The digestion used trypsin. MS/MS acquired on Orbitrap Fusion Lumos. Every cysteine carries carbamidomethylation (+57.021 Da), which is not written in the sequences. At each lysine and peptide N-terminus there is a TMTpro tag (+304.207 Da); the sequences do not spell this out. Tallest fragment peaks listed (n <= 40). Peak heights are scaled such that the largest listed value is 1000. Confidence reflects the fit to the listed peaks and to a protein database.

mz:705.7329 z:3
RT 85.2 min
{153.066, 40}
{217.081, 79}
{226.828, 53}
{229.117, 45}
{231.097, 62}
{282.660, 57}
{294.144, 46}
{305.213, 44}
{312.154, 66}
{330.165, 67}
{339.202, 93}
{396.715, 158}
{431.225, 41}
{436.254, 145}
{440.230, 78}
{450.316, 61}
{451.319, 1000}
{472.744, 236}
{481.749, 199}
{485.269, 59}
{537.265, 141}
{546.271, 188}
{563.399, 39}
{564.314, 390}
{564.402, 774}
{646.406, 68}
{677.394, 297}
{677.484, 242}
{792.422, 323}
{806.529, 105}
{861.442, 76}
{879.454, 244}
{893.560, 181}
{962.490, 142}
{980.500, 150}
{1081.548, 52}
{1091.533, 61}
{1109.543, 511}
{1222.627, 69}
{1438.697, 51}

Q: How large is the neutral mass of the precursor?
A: 2114.177 Da, found by subtracting 1.00728 from the m/z and multiplying the difference by 3.

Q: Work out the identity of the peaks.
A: 451.32 y_1 +K; 564.40 y_2 +I; 677.48 y_3 +L; 806.53 y_4 +E; 893.56 y_5 +S; 436.25 b_1 +M; 564.31 b_2 +Q; 677.39 b_3 +L; 792.42 b_4 +N[+0.9840]; 879.45 b_5 +S; 980.50 b_6 +T; 1109.54 b_7 +E; 1222.63 b_8 +I; 1438.70 b_10 +SE; 861.44 b_5-H2O; 962.49 b_6-H2O; 1091.53 b_7-H2O; 1081.55 a_7; 217.08 internal SE; 229.12 internal LN[+0.9840]; 231.10 internal TE; 312.15 internal EIS-H2O; 330.17 internal EIS; 305.21 intact tag

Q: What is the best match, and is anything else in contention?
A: MQLN[+0.9840]STEISELIK
Match confidence: 0.99